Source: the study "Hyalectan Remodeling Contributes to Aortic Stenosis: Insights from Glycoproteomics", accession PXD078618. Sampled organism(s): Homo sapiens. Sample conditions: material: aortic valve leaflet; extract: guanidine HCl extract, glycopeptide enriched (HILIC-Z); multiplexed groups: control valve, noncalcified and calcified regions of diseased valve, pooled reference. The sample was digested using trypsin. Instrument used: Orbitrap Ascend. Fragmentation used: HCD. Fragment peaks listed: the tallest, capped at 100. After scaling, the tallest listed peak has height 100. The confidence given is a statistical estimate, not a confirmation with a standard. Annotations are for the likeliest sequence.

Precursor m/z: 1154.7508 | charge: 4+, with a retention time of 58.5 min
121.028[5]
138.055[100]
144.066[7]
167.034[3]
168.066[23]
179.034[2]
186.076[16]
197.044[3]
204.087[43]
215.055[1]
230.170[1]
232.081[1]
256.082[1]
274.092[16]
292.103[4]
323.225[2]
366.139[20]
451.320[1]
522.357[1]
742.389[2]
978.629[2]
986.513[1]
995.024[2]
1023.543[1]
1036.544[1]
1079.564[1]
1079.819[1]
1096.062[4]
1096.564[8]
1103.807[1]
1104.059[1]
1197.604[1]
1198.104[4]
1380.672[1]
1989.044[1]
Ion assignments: none made
Interpretation: no confident match
Measured neutral mass: 4614.974 Da